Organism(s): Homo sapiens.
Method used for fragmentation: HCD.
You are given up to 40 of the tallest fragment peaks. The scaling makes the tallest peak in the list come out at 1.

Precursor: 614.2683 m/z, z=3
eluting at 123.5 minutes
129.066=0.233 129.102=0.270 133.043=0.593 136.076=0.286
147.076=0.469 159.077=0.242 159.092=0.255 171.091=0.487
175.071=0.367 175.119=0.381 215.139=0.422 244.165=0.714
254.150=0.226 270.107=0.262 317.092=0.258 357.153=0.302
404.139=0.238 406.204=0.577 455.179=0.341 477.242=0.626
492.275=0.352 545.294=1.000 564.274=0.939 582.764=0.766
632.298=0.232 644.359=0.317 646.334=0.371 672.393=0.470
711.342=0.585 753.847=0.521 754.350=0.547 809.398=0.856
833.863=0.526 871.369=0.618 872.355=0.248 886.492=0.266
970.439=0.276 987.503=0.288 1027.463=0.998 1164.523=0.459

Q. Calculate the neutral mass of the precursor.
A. By the relation M = (m/z − 1.00728) × 3, M is 1839.783 Da.

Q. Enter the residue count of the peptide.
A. 17 residues.

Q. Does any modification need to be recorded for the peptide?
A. Yes. Modification list: carbamidomethylation on C3 and carbamidomethylation on C10.

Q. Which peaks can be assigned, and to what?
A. {"y1+": 175.119, "y4+": 406.204, "y5+": 477.242, "y6+": 564.274, "y7+": 711.342, "y10+": 1027.463, "y11+": 1164.523, "y11++": 582.764, "y12++": 632.298, "y14++": 753.847, "y15++": 833.863, "b2+": 175.071, "b3-H2O+": 317.092, "a2+": 147.076, "int SA": 159.077, "int C[Carbamidomethyl]GW": 404.139, "imm C(cam)": 133.043, "imm W": 159.092, "y14++ iso1": 754.350}

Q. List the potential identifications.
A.
1. SSC[Carbamidomethyl]GWVHGVC[Carbamidomethyl]FSASGSR	0.99

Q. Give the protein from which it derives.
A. Actin-related protein 2/3 complex subunit 1B (ARPC1B, O15143), residues 200 to 216.